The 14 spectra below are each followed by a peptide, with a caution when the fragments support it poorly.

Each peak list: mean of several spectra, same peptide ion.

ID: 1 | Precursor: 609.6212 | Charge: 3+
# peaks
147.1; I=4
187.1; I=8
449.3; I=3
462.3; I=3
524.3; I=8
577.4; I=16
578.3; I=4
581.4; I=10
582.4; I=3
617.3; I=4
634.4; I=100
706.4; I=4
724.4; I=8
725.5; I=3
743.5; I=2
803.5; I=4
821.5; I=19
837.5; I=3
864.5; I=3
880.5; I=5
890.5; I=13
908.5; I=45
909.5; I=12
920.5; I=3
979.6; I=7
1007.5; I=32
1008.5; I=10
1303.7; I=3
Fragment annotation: 577.4 [y4], 634.4 [y5], 1303.7 [y11], 821.5 [y14²⁺], 524.3 [b5], 581.4 [b6], 908.5 [b9], 1007.5 [b10], 803.5 [y6-NH3], 890.5 [b9-H2O], 880.5 [a9], 979.6 [a10], 578.3 [y4+i], 582.4 [b6+i], 909.5 [b9+i], 1008.5 [b10+i]
Leading candidate: ALDSHGPTEVWGELC[Carbamidomethyl]R
Confidence: probable, 90%
Alternatives: none
Modified residues: carbamidomethylation on C15

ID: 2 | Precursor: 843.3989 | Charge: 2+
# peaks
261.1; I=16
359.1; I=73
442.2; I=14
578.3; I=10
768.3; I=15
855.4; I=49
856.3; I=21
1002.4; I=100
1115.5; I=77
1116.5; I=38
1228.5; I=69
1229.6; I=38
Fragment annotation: 768.3 [y6], 855.4 [y7], 1002.4 [y8], 1115.5 [y9], 1228.5 [y10], 359.1 [b3], 856.3 [y7+i], 1116.5 [y9+i], 1229.6 [y10+i]
Leading candidate: ENDVLLFSDEVYDK
Confidence: probable, 90%
Alternatives: none
Modified residues: none

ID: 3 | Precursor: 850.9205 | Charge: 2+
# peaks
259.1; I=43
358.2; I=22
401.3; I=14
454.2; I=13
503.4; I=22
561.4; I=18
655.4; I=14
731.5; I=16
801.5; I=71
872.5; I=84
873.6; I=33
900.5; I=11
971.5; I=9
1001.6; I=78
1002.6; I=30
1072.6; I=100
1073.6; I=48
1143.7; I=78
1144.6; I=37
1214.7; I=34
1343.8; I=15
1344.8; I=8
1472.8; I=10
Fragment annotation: 503.4 [y5], 801.5 [y9], 401.3 [y9²⁺], 872.5 [y10], 1001.6 [y11], 1072.6 [y12], 1143.7 [y13], 1214.7 [y14], 1343.8 [y15], 1472.8 [y16], 358.2 [b3], 900.5 [b9], 971.5 [b10], 873.6 [y10+i], 1002.6 [y11+i], 1073.6 [y12+i], 1144.6 [y13+i], 1344.8 [y15+i]
Leading candidate: EVEEAAAEAAAVGGEAVK
Confidence: secure, 99%
Alternatives: none
Modified residues: none

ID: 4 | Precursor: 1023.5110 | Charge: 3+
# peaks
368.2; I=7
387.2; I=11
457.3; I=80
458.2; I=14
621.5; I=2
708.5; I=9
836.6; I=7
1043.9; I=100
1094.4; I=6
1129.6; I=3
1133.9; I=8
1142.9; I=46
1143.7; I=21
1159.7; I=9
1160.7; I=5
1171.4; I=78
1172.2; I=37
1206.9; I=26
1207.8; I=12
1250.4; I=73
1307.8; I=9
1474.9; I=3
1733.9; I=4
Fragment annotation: 708.5 [y6], 836.6 [y7], 1159.7 [y9], 1474.9 [y12], 1733.9 [y15], 1043.9 [y19²⁺], 1094.4 [y20²⁺], 1142.9 [y21²⁺], 1171.4 [y22²⁺], 1206.9 [y23²⁺], 1250.4 [y24²⁺], 457.3 [b6], 1307.8 [b27²⁺], 1133.9 [y21-H2O²⁺], 368.2 [b5-H2O], 458.2 [b6+i], 1160.7 [y9+i]
Leading candidate: [Acetyl]-ASGGAAISAGPTPPSATASSVEWHQRPPNPK
Confidence: probable, 90%
Alternatives: none
Modified residues: acetylation on the N-terminus

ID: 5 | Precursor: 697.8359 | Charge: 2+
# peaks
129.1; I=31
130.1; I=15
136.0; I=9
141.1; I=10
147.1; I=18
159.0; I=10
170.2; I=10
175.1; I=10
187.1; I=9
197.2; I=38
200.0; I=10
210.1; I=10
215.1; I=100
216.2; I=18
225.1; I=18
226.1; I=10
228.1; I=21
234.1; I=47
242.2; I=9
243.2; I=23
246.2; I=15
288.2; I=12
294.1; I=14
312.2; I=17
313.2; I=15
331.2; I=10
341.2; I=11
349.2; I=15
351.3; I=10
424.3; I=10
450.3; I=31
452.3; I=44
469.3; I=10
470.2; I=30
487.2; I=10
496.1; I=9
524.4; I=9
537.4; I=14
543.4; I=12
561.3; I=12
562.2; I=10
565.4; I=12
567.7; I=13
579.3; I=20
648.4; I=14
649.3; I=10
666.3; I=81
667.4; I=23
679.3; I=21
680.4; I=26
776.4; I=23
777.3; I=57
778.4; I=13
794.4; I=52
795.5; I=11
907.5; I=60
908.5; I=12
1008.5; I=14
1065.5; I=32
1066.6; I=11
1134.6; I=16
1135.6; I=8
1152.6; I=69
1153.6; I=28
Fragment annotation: 147.1 [y1], 234.1 [y2], 349.2 [y3], 450.3 [y4], 579.3 [y5], 666.3 [y6], 794.4 [y7], 907.5 [y8], 1008.5 [y9], 1065.5 [y10], 1152.6 [y11], 243.2 [b2], 129.1 [y1-H2O], 331.2 [y3-H2O], 561.3 [y5-H2O], 776.4 [y7-H2O], 777.3 [y7-NH3], 1134.6 [y11-H2O], 225.1 [b2-H2O], 312.2 [b3-H2O], 470.2 [b5-H2O], 215.1 [a2], 667.4 [y6+i], 778.4 [y7-NH3+i], 795.5 [y7+i], 908.5 [y8+i], 1066.6 [y10+i], 1135.6 [y11-H2O+i], 1153.6 [y11+i]
Leading candidate: ELSGTLQSETDSK
Confidence: secure, 99%
Alternatives: none
Modified residues: none

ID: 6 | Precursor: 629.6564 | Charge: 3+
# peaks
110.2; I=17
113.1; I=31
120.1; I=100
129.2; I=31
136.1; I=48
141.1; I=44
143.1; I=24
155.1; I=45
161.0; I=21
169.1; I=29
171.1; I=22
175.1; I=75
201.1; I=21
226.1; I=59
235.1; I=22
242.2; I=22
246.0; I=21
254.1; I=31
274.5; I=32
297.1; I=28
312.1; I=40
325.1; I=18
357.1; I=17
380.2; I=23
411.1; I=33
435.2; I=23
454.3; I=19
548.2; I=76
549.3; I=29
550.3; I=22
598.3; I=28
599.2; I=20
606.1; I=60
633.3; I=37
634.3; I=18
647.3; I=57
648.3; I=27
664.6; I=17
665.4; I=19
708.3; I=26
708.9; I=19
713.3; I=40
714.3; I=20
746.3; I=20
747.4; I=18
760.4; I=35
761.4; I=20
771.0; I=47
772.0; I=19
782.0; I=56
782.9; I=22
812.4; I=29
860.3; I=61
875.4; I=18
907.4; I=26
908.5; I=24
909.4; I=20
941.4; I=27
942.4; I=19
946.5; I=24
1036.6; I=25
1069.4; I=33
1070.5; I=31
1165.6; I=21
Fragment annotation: 175.1 [y1], 312.1 [y2], 411.1 [y3], 548.2 [y4], 647.3 [y5], 760.4 [y6], 907.4 [y7], 1036.6 [y8], 1165.6 [y9], 708.3 [y11²⁺], 782.0 [y12²⁺], 860.3 [y14²⁺], 606.1 [y15³⁺], 169.1 [b2], 226.1 [b3], 325.1 [b4], 141.1 [a2], 297.1 [a4], 454.3 [y7²⁺ or b5-H2O], 120.1 [Imm-F], 136.1 [Imm-Y], 549.3 [y4+i], 648.3 [y5+i], 761.4 [y6+i]
Leading candidate: APGVFSYEEFLVHVHR
Confidence: secure, 99%
Alternatives: none
Modified residues: none

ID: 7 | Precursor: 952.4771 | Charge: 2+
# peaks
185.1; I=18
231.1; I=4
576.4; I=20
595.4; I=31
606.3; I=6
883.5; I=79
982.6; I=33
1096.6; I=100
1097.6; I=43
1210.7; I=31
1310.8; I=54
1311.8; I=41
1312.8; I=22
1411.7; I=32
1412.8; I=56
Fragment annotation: 595.4 [y5], 883.5 [y7], 982.6 [y8], 1096.6 [y9], 1310.8 [y11], 1411.7 [y12], 576.4 [b5-H2O], 1097.6 [y9+i], 1311.8 [y11+i]
Leading candidate: ESYITTLNVC[Carbamidomethyl]QAYTLK
Confidence: probable, 90%
Alternatives: none
Modified residues: carbamidomethylation on C10

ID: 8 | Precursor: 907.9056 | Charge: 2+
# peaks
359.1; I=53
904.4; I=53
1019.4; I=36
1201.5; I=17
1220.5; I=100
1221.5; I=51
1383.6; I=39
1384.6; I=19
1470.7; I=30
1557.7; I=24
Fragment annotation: 359.1 [y3], 904.4 [y8], 1019.4 [y9], 1220.5 [y11], 1383.6 [y12], 1470.7 [y13], 1557.7 [y14], 1221.5 [y11+i], 1384.6 [y12+i]
Leading candidate: ASVSSYSNDSTEVESPR
Confidence: probable, 90%
Alternatives: none
Modified residues: none

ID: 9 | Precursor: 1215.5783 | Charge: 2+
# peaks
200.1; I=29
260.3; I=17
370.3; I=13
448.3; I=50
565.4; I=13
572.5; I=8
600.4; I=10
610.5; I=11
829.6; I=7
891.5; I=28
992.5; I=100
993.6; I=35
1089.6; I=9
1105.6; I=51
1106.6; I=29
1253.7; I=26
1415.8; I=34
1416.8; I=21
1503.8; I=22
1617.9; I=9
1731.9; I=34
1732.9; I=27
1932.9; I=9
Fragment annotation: 260.3 [y2], 448.3 [y4], 891.5 [y8], 992.5 [y9], 1105.6 [y10], 1415.8 [y12], 1731.9 [y15], 200.1 [b2], 370.3 [b4], 600.4 [b6], 572.5 [a6], 993.6 [y9+i], 1106.6 [y10+i], 1416.8 [y12+i], 1732.9 [y15+i]
Leading candidate: AQGLETVDNSYFITDDNVGMLK
Confidence: probable, 90%
Alternatives: none
Modified residues: none

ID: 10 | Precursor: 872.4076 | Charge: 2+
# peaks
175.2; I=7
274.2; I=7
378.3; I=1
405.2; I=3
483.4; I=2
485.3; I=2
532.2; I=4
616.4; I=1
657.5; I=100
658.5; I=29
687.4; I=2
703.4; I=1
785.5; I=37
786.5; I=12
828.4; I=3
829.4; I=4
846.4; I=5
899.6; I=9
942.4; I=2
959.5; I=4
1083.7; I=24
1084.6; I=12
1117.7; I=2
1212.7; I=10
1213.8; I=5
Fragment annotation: 175.2 [y1], 274.2 [y2], 657.5 [y7], 785.5 [y8], 1083.7 [y11], 1212.7 [y12], 532.2 [b5], 846.4 [b8], 959.5 [b9], 485.3 [y5-H2O], 828.4 [b8-H2O], 829.4 [b8-NH3], 942.4 [b9-NH3], 658.5 [y7+i], 786.5 [y8+i], 1084.6 [y11+i], 1213.8 [y12+i]
Leading candidate: AANC[Carbamidomethyl]DEGQIQPGASAVR
Confidence: probable, 90%
Alternatives: none
Modified residues: carbamidomethylation on C4

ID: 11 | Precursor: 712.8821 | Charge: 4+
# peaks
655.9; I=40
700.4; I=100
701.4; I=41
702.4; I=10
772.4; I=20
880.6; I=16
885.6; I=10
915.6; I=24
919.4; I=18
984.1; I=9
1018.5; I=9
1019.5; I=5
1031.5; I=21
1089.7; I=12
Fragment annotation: 700.4 [y6], 880.6 [y17²⁺], 919.4 [b10], 1018.5 [b11], 1089.7 [b12], 655.9 [b21³⁺], 701.4 [y6+i], 1019.5 [b11+i]
Leading candidate: APTPTHTAAAVALAAHDSSGHLAPLTITR
Confidence: uncertain, 60%
Alternatives: none of these (uncertain, 40%)

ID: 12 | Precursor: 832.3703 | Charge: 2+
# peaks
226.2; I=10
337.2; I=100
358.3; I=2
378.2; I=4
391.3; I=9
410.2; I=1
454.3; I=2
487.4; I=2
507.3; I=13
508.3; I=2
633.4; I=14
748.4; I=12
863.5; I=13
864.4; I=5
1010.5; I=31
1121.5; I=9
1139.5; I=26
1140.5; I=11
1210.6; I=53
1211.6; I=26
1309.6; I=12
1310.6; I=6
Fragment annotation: 391.3 [y3], 633.4 [y5], 748.4 [y6], 863.5 [y7], 1010.5 [y8], 1139.5 [y9], 1210.6 [y10], 1309.6 [y11], 454.3 [b4], 1121.5 [y9-H2O], 337.2 [b3-H2O], 507.3 [b5-H2O], 864.4 [y7+i], 1140.5 [y9+i], 1211.6 [y10+i], 1310.6 [y11+i]
Leading candidate: EPQVAEFDDLEEDK
Confidence: secure, 99%
Alternatives: none
Modified residues: none

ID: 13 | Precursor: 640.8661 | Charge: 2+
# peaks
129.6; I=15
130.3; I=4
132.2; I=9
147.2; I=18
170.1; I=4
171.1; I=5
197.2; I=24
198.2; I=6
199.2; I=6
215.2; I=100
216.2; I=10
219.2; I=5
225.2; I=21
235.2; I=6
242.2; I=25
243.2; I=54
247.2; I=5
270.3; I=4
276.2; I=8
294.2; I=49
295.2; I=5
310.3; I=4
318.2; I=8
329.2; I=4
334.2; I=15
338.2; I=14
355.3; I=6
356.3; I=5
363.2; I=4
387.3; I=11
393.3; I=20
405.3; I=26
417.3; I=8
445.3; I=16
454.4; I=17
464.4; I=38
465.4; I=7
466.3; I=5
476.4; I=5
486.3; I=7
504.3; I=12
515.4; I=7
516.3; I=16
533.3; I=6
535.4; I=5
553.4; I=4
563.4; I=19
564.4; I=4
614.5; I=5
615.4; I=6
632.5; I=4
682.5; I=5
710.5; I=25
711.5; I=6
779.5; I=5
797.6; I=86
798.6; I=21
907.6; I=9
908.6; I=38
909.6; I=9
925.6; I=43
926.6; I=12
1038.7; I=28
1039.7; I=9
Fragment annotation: 147.2 [y1], 294.2 [y2], 393.3 [y3], 464.4 [y4], 563.4 [y5], 710.5 [y6], 797.6 [y7], 925.6 [y8], 1038.7 [y9], 243.2 [b2], 276.2 [y2-H2O], 779.5 [y7-H2O], 907.6 [y8-H2O], 908.6 [y8-NH3], 454.4 [y8-H2O²⁺], 225.2 [b2-H2O], 338.2 [b3-H2O], 553.4 [b5-H2O], 215.2 [a2], 465.4 [y4+i], 564.4 [y5+i], 711.5 [y6+i], 798.6 [y7+i], 909.6 [y8-NH3+i], 926.6 [y8+i], 1039.7 [y9+i]
Leading candidate: ELLQSFVAVFK
Confidence: secure, 99%
Alternatives: none
Modified residues: none

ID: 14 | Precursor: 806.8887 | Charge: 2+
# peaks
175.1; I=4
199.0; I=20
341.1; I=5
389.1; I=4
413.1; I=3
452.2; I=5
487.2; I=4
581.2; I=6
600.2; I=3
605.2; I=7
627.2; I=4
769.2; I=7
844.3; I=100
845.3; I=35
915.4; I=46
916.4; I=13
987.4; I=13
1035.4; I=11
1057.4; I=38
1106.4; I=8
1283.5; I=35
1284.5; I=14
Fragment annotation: 605.2 [y5], 844.3 [y8], 915.4 [y9], 1057.4 [y11], 1283.5 [y13], 627.2 [b6], 769.2 [b8], 845.3 [y8+i], 916.4 [y9+i], 1284.5 [y13+i]
Leading candidate: EAEPEAAAPAAETEVK
Confidence: probable, 90%
Alternatives: none
Modified residues: none

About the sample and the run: The biological source of the sample is Zea mays. Fragmentation method: HCD. Fragment masses are of low resolution, good to about 0.5 m/z.